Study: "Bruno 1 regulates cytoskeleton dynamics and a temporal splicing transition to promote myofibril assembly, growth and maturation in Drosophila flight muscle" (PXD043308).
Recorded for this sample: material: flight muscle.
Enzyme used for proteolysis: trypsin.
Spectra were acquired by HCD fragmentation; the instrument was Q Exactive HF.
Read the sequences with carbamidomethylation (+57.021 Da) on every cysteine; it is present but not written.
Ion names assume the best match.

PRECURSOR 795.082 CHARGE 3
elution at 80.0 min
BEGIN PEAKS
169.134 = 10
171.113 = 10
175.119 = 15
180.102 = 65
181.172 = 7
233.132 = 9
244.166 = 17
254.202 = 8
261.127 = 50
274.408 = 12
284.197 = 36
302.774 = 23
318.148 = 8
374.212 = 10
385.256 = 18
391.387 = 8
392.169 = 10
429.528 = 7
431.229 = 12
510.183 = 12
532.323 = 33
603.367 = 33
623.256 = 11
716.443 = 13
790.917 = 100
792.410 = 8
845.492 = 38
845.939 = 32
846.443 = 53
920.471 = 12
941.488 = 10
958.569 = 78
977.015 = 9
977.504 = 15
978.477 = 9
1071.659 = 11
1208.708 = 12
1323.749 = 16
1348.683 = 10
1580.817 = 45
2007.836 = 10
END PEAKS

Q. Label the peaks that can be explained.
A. 171.113 is b2 | 175.119 is y1 | 233.132 is internal LM(ox)-CO | 261.127 is internal LM(ox) | 284.197 is b3 | 374.212 is internal ILM(ox) | 385.256 is y3 | 392.169 is internal M(ox)LM | 431.229 is b4 | 532.323 is y4 | 603.367 is y5 | 623.256 is internal PCDHI | 716.443 is y6 | 790.917 is y13²⁺ | 845.492 is y7 | 845.939 is y14-H2O²⁺ | 846.443 is y14-NH3²⁺ | 920.471 is y15²⁺ | 958.569 is y8 | 977.015 is y16²⁺ | 1071.659 is y9 | 1208.708 is y10 | 1323.749 is y11 | 1580.817 is y13

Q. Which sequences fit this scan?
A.
  GILM(ox)LMQPCDHIIEIAFPLR - 0.98

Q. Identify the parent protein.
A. Glutamate dehydrogenase, mitochondrial (Gdh, P54385), residues 95 to 114.

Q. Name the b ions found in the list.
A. b2, b3 and b4.